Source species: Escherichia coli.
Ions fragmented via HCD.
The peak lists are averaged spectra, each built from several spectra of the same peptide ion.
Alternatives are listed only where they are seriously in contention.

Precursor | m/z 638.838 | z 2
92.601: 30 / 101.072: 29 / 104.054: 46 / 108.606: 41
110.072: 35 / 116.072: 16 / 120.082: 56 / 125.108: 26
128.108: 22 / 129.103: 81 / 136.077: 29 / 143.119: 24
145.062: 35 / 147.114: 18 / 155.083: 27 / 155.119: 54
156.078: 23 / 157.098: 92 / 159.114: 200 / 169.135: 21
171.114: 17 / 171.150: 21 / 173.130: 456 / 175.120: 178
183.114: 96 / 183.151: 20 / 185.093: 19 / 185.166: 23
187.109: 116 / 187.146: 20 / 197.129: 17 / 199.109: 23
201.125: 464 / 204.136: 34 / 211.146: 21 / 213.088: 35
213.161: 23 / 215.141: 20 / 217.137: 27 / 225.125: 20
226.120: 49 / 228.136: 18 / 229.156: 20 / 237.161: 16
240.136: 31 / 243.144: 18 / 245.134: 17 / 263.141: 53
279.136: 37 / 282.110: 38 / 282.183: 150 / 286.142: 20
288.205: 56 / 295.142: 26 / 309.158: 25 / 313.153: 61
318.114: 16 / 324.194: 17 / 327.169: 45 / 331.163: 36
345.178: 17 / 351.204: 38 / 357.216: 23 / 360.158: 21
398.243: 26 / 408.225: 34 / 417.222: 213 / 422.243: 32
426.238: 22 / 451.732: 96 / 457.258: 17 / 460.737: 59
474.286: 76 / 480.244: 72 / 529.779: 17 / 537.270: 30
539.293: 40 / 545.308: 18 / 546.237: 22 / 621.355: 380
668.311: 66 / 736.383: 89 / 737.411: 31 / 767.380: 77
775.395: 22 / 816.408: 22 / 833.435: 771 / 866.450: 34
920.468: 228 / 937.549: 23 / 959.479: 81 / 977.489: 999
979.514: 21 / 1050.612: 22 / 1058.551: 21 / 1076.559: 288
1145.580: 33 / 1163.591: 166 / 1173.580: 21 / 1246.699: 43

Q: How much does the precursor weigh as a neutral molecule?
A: Take the m/z, subtract 1.00728, multiply what remains by 2, and you get 1275.661 Da.

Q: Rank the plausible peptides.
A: LSVGSPDFWIR - 0.99

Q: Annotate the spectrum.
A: 977.489 [y8] | 833.435 [y6] | 201.125 [b2] | 173.130 [a2] | 621.355 [y4] | 1076.559 [y9] | 920.468 [y7] | 417.222 [y6 2+] | 159.114 [internal SV-CO] | 175.120 [y1] | 1163.591 [y10] | 282.183 [b3-H2O] | 187.109 [internal SV] | 183.114 [b2-H2O] | 451.732 [y7-H2O 2+] | 157.098 [internal VG] | 736.383 [y5] | 129.103 [internal VG-CO] | 959.479 [y8-H2O] | 474.286 [y3] | 480.244 [y8-H2O 2+] | 460.737 [y7 2+] | 120.082 [imm(F)] | 288.205 [y2] | 331.163 [internal SVGS] | 213.088 [internal PD] | 145.062 [internal GS] | 1145.580 [y10-H2O] | 357.216 [b4] | 546.237 [internal PDFW] | 426.238 [b5-H2O] | 816.408 [y6-NH3] | 1058.551 [y9-H2O] | 360.158 [internal PDF] | 185.093 [internal SP] | 529.779 [y9-H2O 2+] | 457.258 [y3-NH3]

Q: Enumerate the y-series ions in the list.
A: y1, y2, y3, y4, y5, y6, y7, y8, y9 and y10.